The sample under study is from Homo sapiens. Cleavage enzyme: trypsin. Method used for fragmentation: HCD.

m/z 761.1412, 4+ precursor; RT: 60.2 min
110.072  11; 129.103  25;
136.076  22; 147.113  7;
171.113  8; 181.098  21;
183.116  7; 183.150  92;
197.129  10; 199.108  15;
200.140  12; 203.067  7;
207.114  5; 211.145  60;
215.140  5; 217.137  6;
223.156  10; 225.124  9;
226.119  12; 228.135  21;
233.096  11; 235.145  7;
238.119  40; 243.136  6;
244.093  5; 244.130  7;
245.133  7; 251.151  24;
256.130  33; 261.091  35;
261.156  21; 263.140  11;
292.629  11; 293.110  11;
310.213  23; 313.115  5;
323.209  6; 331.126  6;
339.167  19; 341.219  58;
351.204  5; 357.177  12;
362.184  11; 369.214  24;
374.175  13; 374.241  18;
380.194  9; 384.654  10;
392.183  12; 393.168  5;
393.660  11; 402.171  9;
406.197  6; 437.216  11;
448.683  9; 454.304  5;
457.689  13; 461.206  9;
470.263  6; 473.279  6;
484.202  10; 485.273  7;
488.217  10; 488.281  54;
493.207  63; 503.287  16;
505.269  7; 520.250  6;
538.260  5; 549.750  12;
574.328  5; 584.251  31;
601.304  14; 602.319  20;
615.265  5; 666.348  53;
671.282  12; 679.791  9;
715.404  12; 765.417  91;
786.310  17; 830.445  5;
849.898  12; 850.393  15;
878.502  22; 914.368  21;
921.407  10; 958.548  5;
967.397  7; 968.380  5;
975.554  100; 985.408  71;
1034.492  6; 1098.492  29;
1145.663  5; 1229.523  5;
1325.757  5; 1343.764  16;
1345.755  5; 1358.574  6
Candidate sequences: {"HLEGM[+15.9949]SDQAIMELNLPTGIPIVYELNK": "99%"}
Chemical formula: C134H217N33O43S2
Backbone bonds with an ion: 21 of 26
From protein: Phosphoglycerate mutase 2 (PGAM2, P15259)
Organism: Homo sapiens
Precursor neutral mass: 3040.536 Da
What each peak is:
| m/z | ion |
|---|---|
| 147.113 | y1 |
| 261.156 | y2 |
| 374.241 | y3 |
| 503.287 | y4 |
| 666.348 | y5 |
| 765.417 | y6 |
| 878.502 | y7 |
| 975.554 | y8 |
| 488.281 | y8++ |
| 1145.663 | y10 |
| 1343.764 | y12 |
| 251.151 | b2 |
| 380.194 | b3 |
| 437.216 | b4 |
| 584.251 | b5 |
| 292.629 | b5++ |
| 671.282 | b6 |
| 786.310 | b7 |
| 393.660 | b7++ |
| 914.368 | b8 |
| 457.689 | b8++ |
| 985.408 | b9 |
| 493.207 | b9++ |
| 1098.492 | b10 |
| 549.750 | b10++ |
| 1229.523 | b11 |
| 615.265 | b11++ |
| 1358.574 | b12 |
| 679.791 | b12++ |
| 849.898 | b15++ |
| 129.103 | y1-H2O |
| 244.130 | y2-NH3 |
| 485.273 | y4-H2O |
| 1325.757 | y12-H2O |
| 362.184 | b3-H2O |
| 520.250 | b5-CH4SO |
| 384.654 | b7-H2O++ |
| 448.683 | b8-H2O++ |
| 921.407 | b9-CH4SO |
| 967.397 | b9-H2O |
| 968.380 | b9-NH3 |
| 484.202 | b9-H2O++ |
| 1034.492 | b10-CH4SO |
| 223.156 | a2 |
| 171.113 | internal-GI |
| 181.098 | internal-PT-H2O |
| 183.150 | internal-LP-CO |
| 199.108 | internal-PT |
| 200.140 | internal-LN-CO |
| 203.067 | internal-SD |
| 211.145 | internal-LP |
| 215.140 | internal-LE-CO |
| 217.137 | internal-IM-CO |
| 225.124 | internal-LE-H2O |
| 228.135 | internal-LN |
| 233.096 | internal-ME-CO |
| 235.145 | internal-VY-CO |
| 238.119 | internal-PTG-H2O |
| 243.136 | internal-LE |
| 244.093 | internal-DQ |
| 245.133 | internal-IM |
| 256.130 | internal-PTG |
| 261.091 | internal-ME |
| 263.140 | internal-VY |
| 310.213 | internal-PIV |
| 313.115 | internal-SDQ-H2O |
| 331.126 | internal-SDQ |
| 339.167 | internal-ELN-H2O |
| 341.219 | internal-LNL |
| 357.177 | internal-ELN |
| 369.214 | internal-LPTG |
| 374.175 | internal-IME |
| 392.183 | internal-VYE |
| 406.197 | internal-YEL |
| 470.263 | internal-ELNL |
| 473.279 | internal-PIVY |
| 488.217 | internal-MELN |
| 505.269 | internal-IVYE |
| 602.319 | internal-PIVYE |
| 715.404 | internal-PIVYEL |
| 110.072 | immonium H |
| 136.076 | immonium Y |
| 850.393 | b15++ 13C |